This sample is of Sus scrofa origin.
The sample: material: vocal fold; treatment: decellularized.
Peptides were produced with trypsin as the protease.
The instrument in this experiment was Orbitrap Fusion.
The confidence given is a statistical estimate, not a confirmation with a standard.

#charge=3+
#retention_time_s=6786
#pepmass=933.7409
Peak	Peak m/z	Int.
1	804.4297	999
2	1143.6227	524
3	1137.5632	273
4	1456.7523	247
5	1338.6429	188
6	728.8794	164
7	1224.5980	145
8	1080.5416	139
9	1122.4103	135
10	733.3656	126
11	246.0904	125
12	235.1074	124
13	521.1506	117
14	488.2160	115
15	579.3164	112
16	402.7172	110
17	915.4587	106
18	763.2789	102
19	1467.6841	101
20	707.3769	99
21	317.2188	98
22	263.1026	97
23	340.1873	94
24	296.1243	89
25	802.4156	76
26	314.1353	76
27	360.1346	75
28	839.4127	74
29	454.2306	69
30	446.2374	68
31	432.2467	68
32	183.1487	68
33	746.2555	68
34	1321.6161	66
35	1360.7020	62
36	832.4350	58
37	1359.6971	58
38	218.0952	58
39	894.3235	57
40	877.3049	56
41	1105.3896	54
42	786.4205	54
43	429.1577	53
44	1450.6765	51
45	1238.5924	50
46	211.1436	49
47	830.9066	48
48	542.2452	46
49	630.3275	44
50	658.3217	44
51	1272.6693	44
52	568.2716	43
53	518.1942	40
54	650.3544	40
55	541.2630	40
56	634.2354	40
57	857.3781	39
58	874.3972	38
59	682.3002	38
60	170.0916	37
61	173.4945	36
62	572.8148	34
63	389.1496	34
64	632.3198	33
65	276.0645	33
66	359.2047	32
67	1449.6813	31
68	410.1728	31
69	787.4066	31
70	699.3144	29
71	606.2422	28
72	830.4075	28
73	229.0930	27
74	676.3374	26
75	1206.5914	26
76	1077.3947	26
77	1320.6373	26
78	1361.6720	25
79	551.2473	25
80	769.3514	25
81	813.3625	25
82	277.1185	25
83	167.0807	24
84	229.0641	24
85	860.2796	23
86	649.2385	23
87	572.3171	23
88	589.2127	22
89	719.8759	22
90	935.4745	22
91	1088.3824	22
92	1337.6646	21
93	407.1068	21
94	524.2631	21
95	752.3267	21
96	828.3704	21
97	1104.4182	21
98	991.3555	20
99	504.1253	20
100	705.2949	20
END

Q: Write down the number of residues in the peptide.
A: 26 residues.

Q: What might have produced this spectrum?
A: NMNC[+58.0055]IEMGGNPLENSGFEPGAFDGLK, very strong

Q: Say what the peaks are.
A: {"183.1487": "internal PL-CO", "211.1436": "internal PL", "218.0952": "a2", "229.0641": "b2-NH3", "229.0930": "internal GGN", "246.0904": "b2", "276.0645": "internal NC[+58.0055]", "277.1185": "internal FE", "317.2188": "y3", "340.1873": "internal PLE", "360.1346": "b3", "389.1496": "internal NC[+58.0055]I", "402.7172": "y8++", "407.1068": "internal MNC[+58.0055]", "432.2467": "y4", "454.2306": "internal NPLE", "488.2160": "internal PGAFD", "504.1253": "b4-NH3", "518.1942": "internal NC[+58.0055]IE", "521.1506": "b4", "541.2630": "internal PLENS", "579.3164": "y5", "606.2422": "a5", "634.2354": "b5", "650.3544": "y6", "707.3769": "y7", "746.2555": "b6-NH3", "763.2789": "b6", "786.4205": "y8-H2O", "787.4066": "y8-NH3", "804.4297": "y8", "830.4075": "y16-H2O++", "830.9066": "y16-NH3++", "839.4127": "y16++", "894.3235": "b7", "915.4587": "y9-H2O", "1080.5416": "y10", "1105.3896": "b10-NH3", "1122.4103": "b10", "1137.5632": "y11", "1206.5914": "y12-H2O", "1224.5980": "y12", "1320.6373": "y13-H2O", "1321.6161": "y13-NH3", "1338.6429": "y13", "1449.6813": "y14-H2O", "1450.6765": "y14-H2O isotope", "1467.6841": "y14"}
Apparently also in the isolation window: DFFPSEPLTVTWSPSR, 2+, precursor 933.46. Ions: b2 263.1026, y3 359.2047, b3 410.1728, y4 446.2374, y5 632.3198, y6 733.3656, y7 832.4350, y10 1143.6227, y11 1272.6693, y12 1359.6971, y13 1456.7523